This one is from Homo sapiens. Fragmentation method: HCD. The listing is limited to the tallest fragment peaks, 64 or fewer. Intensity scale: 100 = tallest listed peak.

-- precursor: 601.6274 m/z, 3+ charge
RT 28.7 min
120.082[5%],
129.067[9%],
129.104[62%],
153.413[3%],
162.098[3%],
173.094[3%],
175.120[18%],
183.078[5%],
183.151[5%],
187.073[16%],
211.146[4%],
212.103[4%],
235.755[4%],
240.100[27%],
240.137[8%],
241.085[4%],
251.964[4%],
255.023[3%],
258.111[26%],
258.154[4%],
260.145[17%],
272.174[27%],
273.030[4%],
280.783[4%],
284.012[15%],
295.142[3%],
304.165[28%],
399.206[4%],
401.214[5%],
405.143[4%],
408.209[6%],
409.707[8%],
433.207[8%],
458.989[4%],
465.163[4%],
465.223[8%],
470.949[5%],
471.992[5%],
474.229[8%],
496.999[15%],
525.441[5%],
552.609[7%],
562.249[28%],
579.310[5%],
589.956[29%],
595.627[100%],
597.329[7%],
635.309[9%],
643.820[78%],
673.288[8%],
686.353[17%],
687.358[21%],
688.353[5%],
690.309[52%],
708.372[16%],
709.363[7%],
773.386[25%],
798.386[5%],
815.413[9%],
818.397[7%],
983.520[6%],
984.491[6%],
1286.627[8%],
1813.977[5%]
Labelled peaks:
m/z 175.12: y1
m/z 183.15: PL-28 internal
m/z 211.15: PL internal
m/z 240.10: b2-18
m/z 241.09: b2-17
m/z 258.11: b2
m/z 260.15: MK internal
m/z 304.17: y2
m/z 409.71: y6^2+
m/z 433.21: y3
m/z 465.22: y7-18^2+
m/z 474.23: y7^2+
m/z 562.25: y4
m/z 595.63: precursor-18^3+
m/z 597.33: PLEEK internal
m/z 635.31: y10-17^2+
m/z 643.82: y10^2+
m/z 673.29: y5-17
m/z 690.31: y5
m/z 773.39: y12^2+
m/z 818.40: y6
m/z 1286.63: y10
Plausible peptides:
1) EQMKPLEEKQEEER, almost certain, 99%
Elemental formula: C74H123N21O29S
Theoretical neutral mass: 1801.8516 Da
Mass error: +4.8 ppm
Matched intensity: 56%
Organism: Homo sapiens